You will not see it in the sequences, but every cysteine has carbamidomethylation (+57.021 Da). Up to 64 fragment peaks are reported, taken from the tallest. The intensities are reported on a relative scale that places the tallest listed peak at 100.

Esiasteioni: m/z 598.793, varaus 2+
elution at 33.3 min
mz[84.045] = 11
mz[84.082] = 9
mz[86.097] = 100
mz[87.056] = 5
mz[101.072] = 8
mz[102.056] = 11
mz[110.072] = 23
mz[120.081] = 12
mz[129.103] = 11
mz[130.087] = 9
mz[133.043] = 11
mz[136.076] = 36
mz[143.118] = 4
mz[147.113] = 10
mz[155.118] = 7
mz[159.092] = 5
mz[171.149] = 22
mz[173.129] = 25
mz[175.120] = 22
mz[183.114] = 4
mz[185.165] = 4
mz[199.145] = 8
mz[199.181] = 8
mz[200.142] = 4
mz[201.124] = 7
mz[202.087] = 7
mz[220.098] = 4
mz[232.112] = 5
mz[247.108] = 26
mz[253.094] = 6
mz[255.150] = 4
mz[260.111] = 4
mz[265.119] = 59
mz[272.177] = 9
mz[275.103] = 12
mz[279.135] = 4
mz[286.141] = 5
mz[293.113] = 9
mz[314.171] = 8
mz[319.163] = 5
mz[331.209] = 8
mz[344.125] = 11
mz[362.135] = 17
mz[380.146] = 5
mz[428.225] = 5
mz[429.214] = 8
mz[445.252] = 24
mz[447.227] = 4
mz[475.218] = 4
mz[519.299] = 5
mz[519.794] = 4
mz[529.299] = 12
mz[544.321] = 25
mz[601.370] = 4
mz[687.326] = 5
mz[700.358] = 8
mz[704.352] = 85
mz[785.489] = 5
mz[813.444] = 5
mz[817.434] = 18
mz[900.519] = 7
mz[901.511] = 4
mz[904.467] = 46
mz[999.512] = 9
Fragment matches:
175.120 → y1
331.209 → y3
445.252 → y4
544.321 → y5
704.352 → y6
817.434 → y7
904.467 → y8
293.113 → b2
380.146 → b3
428.225 → y4-NH3
687.326 → y6-NH3
275.103 → b2-H2O
362.135 → b3-H2O
475.218 → b4-H2O
102.056 → a1
265.119 → a2
173.129 → int. SI-CO
183.114 → int. SI-H2O
201.124 → int. SI
84.045 → Imm-E-H2O
86.097 → Imm-L/I
87.056 → Imm-N
133.043 → Imm-C(cam)
136.076 → Imm-Y
Interpretation: EYSICVNGVR
Confidence: near certain, 99%
Mods: only the fixed ones; Theoretical neutral mass: 1195.5656 Da; Explained intensity: 64%; Bonds covered: 7 of 9; Precursor neutral mass: 1195.571 Da; Residues the ladder does not order: E1-Y2, G8-V9

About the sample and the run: Proteins were cut into peptides with trypsin. Spectra were acquired by HCD fragmentation.